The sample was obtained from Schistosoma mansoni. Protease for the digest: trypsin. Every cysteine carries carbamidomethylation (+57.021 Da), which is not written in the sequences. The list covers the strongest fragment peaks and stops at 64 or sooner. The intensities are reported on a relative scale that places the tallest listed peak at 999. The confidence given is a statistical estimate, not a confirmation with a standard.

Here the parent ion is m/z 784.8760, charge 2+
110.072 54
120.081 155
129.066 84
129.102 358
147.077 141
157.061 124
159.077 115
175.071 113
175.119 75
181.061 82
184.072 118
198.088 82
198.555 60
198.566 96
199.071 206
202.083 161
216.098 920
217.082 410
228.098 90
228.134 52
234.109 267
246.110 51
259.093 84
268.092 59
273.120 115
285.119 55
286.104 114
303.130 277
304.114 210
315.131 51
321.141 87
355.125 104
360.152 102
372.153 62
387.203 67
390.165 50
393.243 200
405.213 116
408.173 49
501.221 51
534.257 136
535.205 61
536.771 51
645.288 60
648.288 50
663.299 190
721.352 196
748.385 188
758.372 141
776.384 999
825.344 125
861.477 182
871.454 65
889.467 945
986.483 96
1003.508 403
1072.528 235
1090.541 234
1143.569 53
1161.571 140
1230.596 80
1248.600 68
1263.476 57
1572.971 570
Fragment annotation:
ion	m/z
imm F	120.08
int. SS-CO	147.08
int. SS-H2O	157.06
int. SA	159.08
int. SS	175.07
int. NS-H2O	184.07
int. NS	202.08
y2-H2O	216.10
y2-NH3	217.08
int. SAS-H2O	228.10
int. LN	228.13
y2	234.11
int. SAS	246.11
int. EE	259.09
int. NSA	273.12
y3-H2O	303.13
y3-NH3	304.11
y3	321.14
int. NSAS	360.15
b3-H2O	387.20
y4-H2O	390.17
b3	405.21
y4	408.17
int. EEEL	501.22
b4	534.26
int. FEEE	535.21
b9-H2O²⁺	536.77
b5-H2O	645.29
b5	663.30
a6	748.39
b6-H2O	758.37
b6	776.38
a7	861.48
b7-H2O	871.45
b7	889.47
b8-NH3	986.48
b8	1003.51
b9-H2O	1072.53
b9	1090.54
b10-H2O	1143.57
b10	1161.57
b11-H2O	1230.60
b11	1248.60
Ranking: {"KFEEELLNSASSQS": 0.99}
PTMs: none | Molecular formula: C66H105N17O27 | Calculated mass: 1567.7366 Da | Precursor mass error: +0.6 ppm | Bond coverage: 10 of 13 | Protein: Cytochrome c oxidase assembly factor 6 homolog (A0A3Q0KLZ7) | Protein positions: 78-91 | Measured neutral mass: 1567.737 Da